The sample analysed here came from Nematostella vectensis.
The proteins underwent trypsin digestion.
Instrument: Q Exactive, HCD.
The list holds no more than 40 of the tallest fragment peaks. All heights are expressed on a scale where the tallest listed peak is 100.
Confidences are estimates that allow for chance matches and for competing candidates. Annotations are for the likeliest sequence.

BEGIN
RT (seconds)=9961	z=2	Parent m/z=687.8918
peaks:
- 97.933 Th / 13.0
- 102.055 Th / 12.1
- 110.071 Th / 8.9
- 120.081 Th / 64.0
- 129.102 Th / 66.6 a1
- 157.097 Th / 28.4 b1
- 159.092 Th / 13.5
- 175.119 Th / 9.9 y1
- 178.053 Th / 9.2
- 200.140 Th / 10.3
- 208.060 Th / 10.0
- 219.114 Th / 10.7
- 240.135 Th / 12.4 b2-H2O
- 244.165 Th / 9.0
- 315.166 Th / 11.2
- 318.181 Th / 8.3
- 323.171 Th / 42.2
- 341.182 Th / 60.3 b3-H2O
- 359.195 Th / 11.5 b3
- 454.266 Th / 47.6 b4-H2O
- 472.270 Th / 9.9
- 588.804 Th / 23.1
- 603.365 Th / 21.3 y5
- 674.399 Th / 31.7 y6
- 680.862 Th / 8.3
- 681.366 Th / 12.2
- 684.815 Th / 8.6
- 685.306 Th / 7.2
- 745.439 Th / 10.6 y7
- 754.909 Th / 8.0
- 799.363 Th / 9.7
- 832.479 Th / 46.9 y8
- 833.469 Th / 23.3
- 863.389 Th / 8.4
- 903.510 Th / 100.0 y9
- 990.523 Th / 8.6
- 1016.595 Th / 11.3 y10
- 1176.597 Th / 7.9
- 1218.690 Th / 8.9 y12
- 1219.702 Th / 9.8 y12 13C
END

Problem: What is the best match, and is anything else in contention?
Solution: [+43.0058]-ITTLASAAMIALR (prob. 0.90)

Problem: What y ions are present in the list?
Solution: y1, y5, y6, y7, y8, y9, y10 and y12.

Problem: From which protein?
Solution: Uncharacterized protein (NEMVEDRAFT_v1g246312, A7SN52), residues 372 to 384.

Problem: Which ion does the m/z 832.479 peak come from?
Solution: The ion y8 gives the peak at m/z 832.479; it corresponds to the last 8 residues (SAAMIALR), charge 1+.